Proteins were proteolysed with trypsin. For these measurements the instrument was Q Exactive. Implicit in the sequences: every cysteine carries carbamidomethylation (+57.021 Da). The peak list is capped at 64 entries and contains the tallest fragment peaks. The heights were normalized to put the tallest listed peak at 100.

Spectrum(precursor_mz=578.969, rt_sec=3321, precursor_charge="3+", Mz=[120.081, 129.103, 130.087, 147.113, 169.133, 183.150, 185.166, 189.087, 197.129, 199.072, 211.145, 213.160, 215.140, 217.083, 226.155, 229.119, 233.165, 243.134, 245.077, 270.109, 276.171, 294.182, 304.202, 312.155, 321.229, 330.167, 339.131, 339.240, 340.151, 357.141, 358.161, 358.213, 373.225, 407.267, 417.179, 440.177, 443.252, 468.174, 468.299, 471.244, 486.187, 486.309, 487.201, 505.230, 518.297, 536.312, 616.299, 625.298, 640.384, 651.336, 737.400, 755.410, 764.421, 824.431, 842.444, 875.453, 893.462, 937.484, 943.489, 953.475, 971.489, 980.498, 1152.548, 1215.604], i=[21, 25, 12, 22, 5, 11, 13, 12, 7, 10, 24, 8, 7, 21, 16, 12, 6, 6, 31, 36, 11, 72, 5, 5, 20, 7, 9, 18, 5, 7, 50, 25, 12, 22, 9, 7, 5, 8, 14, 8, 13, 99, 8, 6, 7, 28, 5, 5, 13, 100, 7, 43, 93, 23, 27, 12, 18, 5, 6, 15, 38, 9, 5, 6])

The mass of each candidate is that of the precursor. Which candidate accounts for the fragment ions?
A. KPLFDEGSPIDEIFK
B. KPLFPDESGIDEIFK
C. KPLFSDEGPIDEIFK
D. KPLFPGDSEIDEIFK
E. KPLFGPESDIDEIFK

Answer: D
A count of matched b and y ions gives 11 for A, 12 for B, 11 for C, 17 for D and 12 for E.

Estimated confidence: near certain
Interpreted peaks:
147.11 → y1
294.18 → y2
407.27 → y3
536.31 → y4
651.34 → y5
764.42 → y6
893.46 → y7
980.50 → y8
1152.55 → y10
625.30 → y11^2+
226.16 → b2
339.24 → b3
486.31 → b4
640.38 → b6
755.41 → b7
842.44 → b8
971.49 → b9
129.10 → y1-H2O
130.09 → y1-NH3
276.17 → y2-H2O
518.30 → y4-H2O
875.45 → y7-H2O
616.30 → y11-H2O^2+
321.23 → b3-H2O
468.30 → b4-H2O
737.40 → b7-H2O
824.43 → b8-H2O
953.48 → b9-H2O
943.49 → a9
183.15 → int. PL-CO
189.09 → int. SE-CO
199.07 → int. SE-H2O
211.15 → int. PL
215.14 → int. EI-CO
217.08 → int. SE
229.12 → int. ID
243.13 → int. EI
245.08 → int. DE
270.11 → int. PGD
312.16 → int. SEI-H2O
330.17 → int. SEI
340.15 → int. EID-H2O
357.14 → int. PGDS
358.16 → int. EID
358.21 → int. PLF
417.18 → int. FPGD
471.24 → int. IDEI
486.19 → int. PGDSE
505.23 → int. DEIF
120.08 → imm(F)